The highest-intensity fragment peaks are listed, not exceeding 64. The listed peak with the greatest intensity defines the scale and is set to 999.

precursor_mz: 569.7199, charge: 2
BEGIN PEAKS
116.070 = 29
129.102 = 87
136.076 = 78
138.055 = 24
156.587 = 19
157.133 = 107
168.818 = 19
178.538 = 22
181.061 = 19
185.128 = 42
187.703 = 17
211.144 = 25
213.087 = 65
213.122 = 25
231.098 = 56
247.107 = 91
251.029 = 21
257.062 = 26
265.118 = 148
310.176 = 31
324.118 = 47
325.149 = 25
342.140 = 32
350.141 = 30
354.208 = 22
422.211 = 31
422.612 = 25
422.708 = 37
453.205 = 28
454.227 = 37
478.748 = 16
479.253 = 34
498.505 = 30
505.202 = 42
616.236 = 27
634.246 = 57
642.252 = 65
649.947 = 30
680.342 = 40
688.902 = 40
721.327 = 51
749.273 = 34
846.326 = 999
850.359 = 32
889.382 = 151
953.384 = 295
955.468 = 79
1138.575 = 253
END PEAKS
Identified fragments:
- y3, 342.140
- y6, 749.273
- y7, 846.326
- a2, 265.118
- int. PD, 213.087
- int. PDEYH, 642.252
- imm Y, 136.076
Best match: EYPDEYHGE
Conf.: secure
Calculated mass: 1137.4251 Da
Precursor mass error: +0.1 ppm
Share of listed intensity explained: 40%
Backbone bonds with an ion: 3 of 8
Protein's organism: Homo sapiens
Measured neutral mass: 1137.425 Da

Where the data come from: Organism: Homo sapiens. Recorded for this sample: strain: CAMA-1; material: cell line; health: breast adenocarcinoma (HR+); treatment: abemaciclib. No protease digestion was performed before the peptides were measured. Source instrument: LTQ FT.